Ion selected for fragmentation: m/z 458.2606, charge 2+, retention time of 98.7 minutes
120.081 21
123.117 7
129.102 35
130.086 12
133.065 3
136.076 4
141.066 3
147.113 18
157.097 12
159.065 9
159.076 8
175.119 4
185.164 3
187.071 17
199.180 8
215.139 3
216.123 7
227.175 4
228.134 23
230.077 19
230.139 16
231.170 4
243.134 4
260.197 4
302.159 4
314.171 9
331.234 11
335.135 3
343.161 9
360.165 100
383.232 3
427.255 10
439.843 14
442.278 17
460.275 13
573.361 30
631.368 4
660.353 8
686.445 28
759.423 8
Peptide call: (+43.01)-LADLEALK
Assignment confidence: weak, 45%
Also possible: (+43.01)-IADIEALK (weak, 45%)
I/L variants: identical fragment masses.
Neutral mass: 914.507 Da
Peak assignments for the first candidate: y1 at 147.113; y2 at 260.197; y3 at 331.234; y4 at 460.275; y5 at 573.361; y7 at 759.423; b1 at 157.097; b2 at 228.134; b3 at 343.161; y1-NH3 at 130.086; a1 at 129.102; int. LEA at 314.171; int. LEAL at 427.255

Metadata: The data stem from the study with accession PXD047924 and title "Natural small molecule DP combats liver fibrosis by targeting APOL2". This sample is of Homo sapiens origin. Conditions of this sample: strain: LX-2; material: hepatic stellate cells (live-cell labeling); comparison: 10 µM DP-PT probe versus no-probe control. The proteins had been digested by trypsin. Fragmentation was carried out by HCD, with Q Exactive as the instrument.